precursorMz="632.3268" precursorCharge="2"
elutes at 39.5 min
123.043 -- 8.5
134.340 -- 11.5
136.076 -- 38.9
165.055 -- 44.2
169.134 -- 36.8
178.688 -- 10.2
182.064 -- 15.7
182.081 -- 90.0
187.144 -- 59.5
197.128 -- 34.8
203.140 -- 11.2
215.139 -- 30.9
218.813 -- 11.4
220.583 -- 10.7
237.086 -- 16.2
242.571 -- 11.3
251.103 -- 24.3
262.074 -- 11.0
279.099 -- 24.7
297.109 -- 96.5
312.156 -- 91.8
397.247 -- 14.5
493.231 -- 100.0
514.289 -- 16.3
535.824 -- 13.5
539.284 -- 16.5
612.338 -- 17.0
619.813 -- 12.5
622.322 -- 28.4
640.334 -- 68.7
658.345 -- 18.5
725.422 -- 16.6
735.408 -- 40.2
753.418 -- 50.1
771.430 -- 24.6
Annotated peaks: Y immonium (136.076), y1 (182.081), a2 (187.144), b2-H2O (197.128), b2 (215.139), y2-H2O (279.099), y2 (297.109), int PVD (312.156), int SLPV (397.247), y4 (493.231), b5 (514.289), b7-H2O (640.334), b7 (658.345), b8-H2O (753.418), b8 (771.430)
Peptide candidates:
1. TILGEGSLPVDY, probability 0.99
Precursor mass error: -0.3 ppm
Source protein: Dihydrolipoyl dehydrogenase (lpdG, A0A0D8FY79)
Observed mass: 1262.639 Da

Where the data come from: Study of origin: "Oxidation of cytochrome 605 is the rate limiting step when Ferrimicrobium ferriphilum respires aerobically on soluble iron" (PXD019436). Taxon: Ferrimicrobium acidiphilum DSM 19497. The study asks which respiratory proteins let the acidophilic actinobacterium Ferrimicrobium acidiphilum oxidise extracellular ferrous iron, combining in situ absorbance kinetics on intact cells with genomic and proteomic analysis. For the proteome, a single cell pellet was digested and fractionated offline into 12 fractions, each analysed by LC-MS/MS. The sample: strain: DSM 19497; material: cells. The protease here was trypsin. The spectra come from Orbitrap Fusion, and fragmentation was by HCD.